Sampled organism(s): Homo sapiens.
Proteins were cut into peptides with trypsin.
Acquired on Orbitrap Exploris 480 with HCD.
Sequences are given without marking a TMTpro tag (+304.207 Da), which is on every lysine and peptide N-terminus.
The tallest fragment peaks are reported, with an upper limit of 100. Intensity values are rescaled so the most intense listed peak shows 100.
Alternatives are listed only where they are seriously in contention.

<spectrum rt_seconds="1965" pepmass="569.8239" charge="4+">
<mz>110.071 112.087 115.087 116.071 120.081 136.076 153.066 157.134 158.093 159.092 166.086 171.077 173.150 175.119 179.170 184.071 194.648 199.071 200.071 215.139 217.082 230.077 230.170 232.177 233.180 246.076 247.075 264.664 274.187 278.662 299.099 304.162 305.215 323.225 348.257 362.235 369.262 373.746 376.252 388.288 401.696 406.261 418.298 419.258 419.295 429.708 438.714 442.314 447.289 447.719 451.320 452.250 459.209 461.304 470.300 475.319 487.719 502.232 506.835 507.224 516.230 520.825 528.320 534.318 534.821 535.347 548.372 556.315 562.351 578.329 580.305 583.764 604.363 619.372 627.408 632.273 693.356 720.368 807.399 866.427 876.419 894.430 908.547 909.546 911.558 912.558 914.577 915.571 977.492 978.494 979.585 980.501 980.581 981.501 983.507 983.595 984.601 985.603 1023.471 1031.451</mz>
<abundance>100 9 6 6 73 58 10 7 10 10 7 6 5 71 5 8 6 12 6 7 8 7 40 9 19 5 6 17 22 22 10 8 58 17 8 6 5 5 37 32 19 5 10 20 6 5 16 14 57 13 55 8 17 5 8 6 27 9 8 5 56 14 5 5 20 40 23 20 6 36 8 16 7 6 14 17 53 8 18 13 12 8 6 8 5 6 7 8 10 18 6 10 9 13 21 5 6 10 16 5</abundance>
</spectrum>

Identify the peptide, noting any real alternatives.
AAMDNSEIAGEKK
Estimated confidence: 99%

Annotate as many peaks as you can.
305.215 → intact tag
348.257 → a1
376.252 → b1
419.295 → a2
442.314 → y2(2+)
447.289 → b2
451.320 → y1
506.835 → y3(2+)
535.347 → y4(2+)
562.351 → y5-NH3(2+)
578.329 → b3
619.372 → internal-GEK
627.408 → y6(2+)
693.356 → b4
807.399 → b5
876.419 → b6-H2O
894.430 → b6
1023.471 → b7

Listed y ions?
y1, y2, y3, y4 and y6.